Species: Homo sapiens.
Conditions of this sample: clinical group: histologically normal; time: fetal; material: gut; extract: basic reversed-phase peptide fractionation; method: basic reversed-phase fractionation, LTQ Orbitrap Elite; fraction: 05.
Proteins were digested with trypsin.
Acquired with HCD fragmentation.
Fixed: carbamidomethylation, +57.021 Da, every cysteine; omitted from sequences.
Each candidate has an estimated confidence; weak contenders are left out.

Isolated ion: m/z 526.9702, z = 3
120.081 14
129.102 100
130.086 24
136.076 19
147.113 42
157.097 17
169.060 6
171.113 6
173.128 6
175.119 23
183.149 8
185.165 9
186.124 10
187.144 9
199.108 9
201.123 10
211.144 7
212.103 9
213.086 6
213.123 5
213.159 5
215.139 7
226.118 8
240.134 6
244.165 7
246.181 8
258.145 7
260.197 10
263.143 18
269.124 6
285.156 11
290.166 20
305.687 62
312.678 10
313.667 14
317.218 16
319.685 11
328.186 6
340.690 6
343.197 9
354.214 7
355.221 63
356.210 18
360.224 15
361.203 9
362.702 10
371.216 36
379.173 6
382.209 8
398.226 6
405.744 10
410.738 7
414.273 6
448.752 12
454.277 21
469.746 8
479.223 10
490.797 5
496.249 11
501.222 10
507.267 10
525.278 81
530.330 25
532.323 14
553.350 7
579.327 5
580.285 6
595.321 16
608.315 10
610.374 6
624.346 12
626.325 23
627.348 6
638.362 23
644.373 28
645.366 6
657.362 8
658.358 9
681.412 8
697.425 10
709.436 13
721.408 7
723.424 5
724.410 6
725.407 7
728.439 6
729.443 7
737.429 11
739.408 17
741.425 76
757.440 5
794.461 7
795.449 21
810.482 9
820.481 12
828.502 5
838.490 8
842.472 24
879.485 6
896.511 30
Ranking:
1) [+42.0106]-RKPDVVTPNGLNVK, high, 98%
Modifications: acetylation on the N-terminus
Elemental formula: C69H119N21O21
Theoretical neutral mass: 1577.8889 Da
Precursor error: -0.1 ppm
From protein: Glycogen [starch] synthase, liver (GYS2, P54840)
Residues the ladder does not order: R1-V5, G10-L11
Labelled peaks: 147.113 -> y1 +K | 246.181 -> y2 +V | 360.224 -> y3 +N | 530.330 -> y5 +GL | 644.373 -> y6 +N | 741.425 -> y7 +P | 371.216 -> y7^2 | 842.472 -> y8 +T | 638.362 -> b5 | 319.685 -> b5^2 | 737.429 -> b6 +V | 129.102 -> y1-H2O | 130.086 -> y1-NH3 | 343.197 -> y3-NH3 | 627.348 -> y6-NH3 | 362.702 -> y7-NH3^2 | 410.738 -> b7-H2O^2 | 658.358 -> b12-H2O^2 | 709.436 -> a6 | 269.124 -> internal-PNG | 285.156 -> internal-NGL | 382.209 -> internal-PNGL | 496.249 -> internal-PNGLN | 595.321 -> internal-PNGLNV